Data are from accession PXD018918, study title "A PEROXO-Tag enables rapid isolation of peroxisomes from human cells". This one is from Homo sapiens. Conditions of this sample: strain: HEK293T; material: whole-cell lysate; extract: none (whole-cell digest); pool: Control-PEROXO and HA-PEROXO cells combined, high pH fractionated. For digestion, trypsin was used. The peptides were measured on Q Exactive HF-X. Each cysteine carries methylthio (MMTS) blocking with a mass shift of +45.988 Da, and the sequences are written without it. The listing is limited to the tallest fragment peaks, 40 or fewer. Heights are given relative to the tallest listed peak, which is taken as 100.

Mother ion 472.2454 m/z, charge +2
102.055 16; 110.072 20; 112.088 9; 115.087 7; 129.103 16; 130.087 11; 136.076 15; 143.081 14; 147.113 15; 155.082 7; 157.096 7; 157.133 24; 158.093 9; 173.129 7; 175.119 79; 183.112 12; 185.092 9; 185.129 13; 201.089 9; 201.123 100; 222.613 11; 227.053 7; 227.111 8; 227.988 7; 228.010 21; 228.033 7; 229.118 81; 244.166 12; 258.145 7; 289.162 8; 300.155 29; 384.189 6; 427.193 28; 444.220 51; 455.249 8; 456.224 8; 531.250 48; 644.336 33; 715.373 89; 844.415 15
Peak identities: y1 = 175.119; y4 = 444.220; y4++ = 222.613; y5 = 531.250; y6 = 644.336; y7 = 715.373; y8 = 844.415; b2 = 229.118; b3 = 300.155; y1-NH3 = 158.093; y4-NH3 = 427.193; a2 = 201.123; internal PG = 155.082; internal SP-CO = 157.096; internal AL-CO = 157.133; internal SP = 185.092; internal AL = 185.129; immonium E = 102.055; immonium R-NH3 = 112.088
Rank 1: VEALSPGDR
Conf.: firm, 99%
PTMs: none
Formula: C39H66N12O15
Cleavages seen: 6 of 8
From protein: Presequence protease, mitochondrial (PITRM1, Q5JRX3)
Location: 526-534
Taxon: Homo sapiens
Observed mass: 942.476 Da
Order not fixed by the main ion series: P6-D8